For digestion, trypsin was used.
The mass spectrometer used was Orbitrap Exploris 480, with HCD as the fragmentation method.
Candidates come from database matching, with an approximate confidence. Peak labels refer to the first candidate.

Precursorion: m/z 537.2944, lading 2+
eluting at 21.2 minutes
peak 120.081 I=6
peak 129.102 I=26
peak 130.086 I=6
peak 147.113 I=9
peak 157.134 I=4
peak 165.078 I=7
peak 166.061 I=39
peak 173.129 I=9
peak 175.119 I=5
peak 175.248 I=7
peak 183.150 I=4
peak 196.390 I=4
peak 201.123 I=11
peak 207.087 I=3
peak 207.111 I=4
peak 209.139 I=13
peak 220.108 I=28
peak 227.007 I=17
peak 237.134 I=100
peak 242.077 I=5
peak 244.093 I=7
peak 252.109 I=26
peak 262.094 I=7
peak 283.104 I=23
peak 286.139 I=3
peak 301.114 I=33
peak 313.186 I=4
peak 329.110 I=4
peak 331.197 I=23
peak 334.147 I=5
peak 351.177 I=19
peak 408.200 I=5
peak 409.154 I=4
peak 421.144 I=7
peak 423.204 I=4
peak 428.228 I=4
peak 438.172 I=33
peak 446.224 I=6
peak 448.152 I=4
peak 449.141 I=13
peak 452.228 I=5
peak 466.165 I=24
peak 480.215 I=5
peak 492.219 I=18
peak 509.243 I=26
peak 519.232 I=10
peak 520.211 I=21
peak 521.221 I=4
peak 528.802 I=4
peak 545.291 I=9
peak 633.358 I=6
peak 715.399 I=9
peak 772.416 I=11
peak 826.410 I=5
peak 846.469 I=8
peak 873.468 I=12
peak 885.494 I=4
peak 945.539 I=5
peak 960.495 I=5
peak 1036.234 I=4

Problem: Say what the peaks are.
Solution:
| m/z | ion |
|---|---|
| 129.102 | y1-H2O |
| 130.086 | y1-NH3 |
| 147.113 | y1 |
| 173.129 | a2 |
| 201.123 | b2 |
| 313.186 | y3-H2O |
| 331.197 | y3 |
| 428.228 | y9-H2O++ |
| 446.224 | y4 |
| 545.291 | y5 |
| 715.399 | y7 |
| 772.416 | y8 |
| 873.468 | y9 |
| 960.495 | y10 |

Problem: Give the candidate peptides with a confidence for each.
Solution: LSTGGIVDPSK
Confidence in the match: secure, 99%